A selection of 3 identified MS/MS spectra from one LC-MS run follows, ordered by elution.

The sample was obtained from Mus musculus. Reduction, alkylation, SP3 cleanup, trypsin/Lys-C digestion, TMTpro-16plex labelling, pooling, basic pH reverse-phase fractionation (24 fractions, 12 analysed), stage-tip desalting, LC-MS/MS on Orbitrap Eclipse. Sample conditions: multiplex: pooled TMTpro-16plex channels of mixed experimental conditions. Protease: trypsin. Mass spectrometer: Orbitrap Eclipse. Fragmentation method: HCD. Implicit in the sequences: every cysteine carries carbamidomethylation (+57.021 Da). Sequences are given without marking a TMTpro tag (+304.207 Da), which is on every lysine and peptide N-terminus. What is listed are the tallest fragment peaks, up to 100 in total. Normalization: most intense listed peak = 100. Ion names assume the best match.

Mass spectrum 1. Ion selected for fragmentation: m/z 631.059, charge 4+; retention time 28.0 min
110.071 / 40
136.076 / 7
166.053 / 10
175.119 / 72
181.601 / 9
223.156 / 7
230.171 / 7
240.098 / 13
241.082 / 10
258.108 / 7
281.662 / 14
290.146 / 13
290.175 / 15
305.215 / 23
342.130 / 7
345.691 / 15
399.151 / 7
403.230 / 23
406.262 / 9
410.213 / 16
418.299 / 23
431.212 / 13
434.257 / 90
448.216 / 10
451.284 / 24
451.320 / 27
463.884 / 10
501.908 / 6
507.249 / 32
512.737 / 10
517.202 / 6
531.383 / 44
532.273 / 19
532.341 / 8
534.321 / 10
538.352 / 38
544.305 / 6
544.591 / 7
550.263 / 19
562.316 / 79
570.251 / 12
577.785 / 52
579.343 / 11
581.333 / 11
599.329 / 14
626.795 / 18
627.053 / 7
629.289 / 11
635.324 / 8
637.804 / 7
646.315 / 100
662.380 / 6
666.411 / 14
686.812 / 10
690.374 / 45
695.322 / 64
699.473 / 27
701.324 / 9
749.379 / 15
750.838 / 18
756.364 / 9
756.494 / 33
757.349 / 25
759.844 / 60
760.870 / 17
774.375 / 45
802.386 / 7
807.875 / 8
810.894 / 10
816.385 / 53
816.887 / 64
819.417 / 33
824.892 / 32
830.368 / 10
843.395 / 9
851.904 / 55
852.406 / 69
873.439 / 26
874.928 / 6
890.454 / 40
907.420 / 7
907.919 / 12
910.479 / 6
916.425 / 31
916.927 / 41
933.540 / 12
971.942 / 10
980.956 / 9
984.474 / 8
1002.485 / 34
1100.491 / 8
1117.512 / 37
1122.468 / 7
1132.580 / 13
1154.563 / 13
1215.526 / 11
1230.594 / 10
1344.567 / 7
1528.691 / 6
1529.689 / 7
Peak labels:
- 175.119: y1
- 290.146: y2
- 403.230: y3
- 532.273: y4
- 646.315: y5
- 774.375: y6
- 873.439: y7
- 512.737: y8^2
- 570.251: y9^2
- 626.795: y10^2
- 695.322: y11^2
- 463.884: y11^3
- 759.844: y12^2
- 816.385: y13^2
- 544.591: y13^3
- 851.904: y14^2
- 916.425: y15^2
- 434.257: b1
- 562.316: b2
- 690.374: b3
- 819.417: b4
- 890.454: b5
- 1132.580: b7
- 635.324: b8^2
- 749.379: b10^2
- 824.892: b11^2
- 629.289: y5-NH3
- 756.364: y6-H2O
- 757.349: y6-NH3
- 1122.468: y9-NH3
- 686.812: y11-NH3^2
- 750.838: y12-H2O^2
- 807.875: y13-NH3^2
- 843.395: y14-NH3^2
- 907.420: y15-H2O^2
- 907.919: y15-NH3^2
- 971.942: y16-NH3^2
- 544.305: b2-H2O
- 802.386: b4-NH3
- 406.262: a1
- 534.321: a2
- 662.380: a3
- 240.098: QE-H2O internal
- 258.108: QE internal
- 517.202: HIDE(+21.98) internal
- 110.071: immonium H
- 305.215: tag ion
- 816.887: y13^2 13C
- 852.406: y14^2 13C
- 916.927: y15^2 13C
First choice: EQQEAIEHIDEVQNEIDR with a sodium ion in place of a proton (+21.982 Da) (unlocalised)
P(correct): 90%

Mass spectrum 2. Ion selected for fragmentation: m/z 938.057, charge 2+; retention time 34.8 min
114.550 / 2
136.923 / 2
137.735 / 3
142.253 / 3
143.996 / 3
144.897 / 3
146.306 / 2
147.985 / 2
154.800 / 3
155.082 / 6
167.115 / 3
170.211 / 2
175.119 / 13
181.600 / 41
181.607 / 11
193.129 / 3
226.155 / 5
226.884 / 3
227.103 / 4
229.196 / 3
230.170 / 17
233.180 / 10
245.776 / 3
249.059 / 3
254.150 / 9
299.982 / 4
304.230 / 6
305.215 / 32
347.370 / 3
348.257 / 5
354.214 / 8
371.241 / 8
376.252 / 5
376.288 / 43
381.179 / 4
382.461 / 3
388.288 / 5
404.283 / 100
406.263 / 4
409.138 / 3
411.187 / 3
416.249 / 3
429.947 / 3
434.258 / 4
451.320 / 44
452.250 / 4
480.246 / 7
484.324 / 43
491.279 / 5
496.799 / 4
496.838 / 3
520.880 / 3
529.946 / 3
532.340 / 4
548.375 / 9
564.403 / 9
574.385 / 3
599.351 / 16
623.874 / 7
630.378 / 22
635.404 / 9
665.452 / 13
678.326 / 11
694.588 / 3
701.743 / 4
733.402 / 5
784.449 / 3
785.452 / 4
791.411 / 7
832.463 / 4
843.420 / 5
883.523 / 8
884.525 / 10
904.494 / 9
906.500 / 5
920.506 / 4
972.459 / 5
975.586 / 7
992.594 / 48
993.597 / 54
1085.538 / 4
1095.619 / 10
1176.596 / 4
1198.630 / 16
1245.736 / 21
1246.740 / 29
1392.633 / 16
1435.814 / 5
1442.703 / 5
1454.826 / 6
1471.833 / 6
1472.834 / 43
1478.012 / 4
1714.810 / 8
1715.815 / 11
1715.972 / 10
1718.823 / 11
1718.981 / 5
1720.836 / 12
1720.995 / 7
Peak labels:
- 451.320: y1
- 564.403: y2
- 665.452: y3
- 992.594: y6
- 496.799: y6^2
- 1245.736: y9
- 1471.833: y11
- 404.283: b1
- 630.378: b3
- 784.449: b5
- 883.523: b6
- 376.288: a1
- 254.150: PGV internal
- 381.179: PEPG internal
- 452.250: PGVPT internal
- 480.246: PEPGV internal
- 305.215: tag ion
- 993.597: y6 13C
- 1246.740: y9 13C
First choice: VPEPGVPTETIK
P(correct): 99%
Explained intensity: 44%

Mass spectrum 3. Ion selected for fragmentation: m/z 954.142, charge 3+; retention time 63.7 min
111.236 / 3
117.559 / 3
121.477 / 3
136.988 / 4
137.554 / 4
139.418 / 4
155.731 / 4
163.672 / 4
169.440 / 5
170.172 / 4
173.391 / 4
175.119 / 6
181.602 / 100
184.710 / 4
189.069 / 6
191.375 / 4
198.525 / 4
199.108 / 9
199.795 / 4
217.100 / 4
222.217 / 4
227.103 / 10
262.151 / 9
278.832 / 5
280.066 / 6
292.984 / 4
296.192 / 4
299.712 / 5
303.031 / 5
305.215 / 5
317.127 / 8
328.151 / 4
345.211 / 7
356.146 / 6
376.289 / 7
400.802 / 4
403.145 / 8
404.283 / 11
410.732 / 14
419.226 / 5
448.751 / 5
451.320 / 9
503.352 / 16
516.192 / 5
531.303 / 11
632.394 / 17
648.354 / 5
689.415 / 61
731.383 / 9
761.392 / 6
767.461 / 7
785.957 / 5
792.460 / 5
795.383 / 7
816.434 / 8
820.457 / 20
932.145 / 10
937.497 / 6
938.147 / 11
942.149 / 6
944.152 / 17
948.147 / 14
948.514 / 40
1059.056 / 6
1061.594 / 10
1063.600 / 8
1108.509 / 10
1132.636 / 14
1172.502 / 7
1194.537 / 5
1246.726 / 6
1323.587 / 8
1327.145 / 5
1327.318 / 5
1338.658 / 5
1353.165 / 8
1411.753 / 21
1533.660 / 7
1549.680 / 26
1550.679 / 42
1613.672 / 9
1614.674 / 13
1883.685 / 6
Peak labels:
- 175.119: y1
- 262.151: y2
- 795.383: y6
- 1613.672: y14
- 404.283: b1
- 503.352: b2
- 632.394: b3
- 689.415: b4
- 820.457: b5
- 948.514: b6
- 1061.594: b7
- 1132.636: b8
- 731.383: y6-CH4SO
- 1194.537: y11-CH4SO
- 1323.587: y12-CH4SO
- 1549.680: y14-CH4SO
- 376.289: a1
- 792.460: a5
- 317.127: GMQ internal
- 356.146: PEE internal
- 305.215: tag ion
- 1550.679: y14-CH4SO 13C
- 1614.674: y14 13C
First choice: VVEGMQLALPEESSSSDSM(+15.99)WLSR via the M+2 peak
P(correct): 90%
Explained intensity: 42%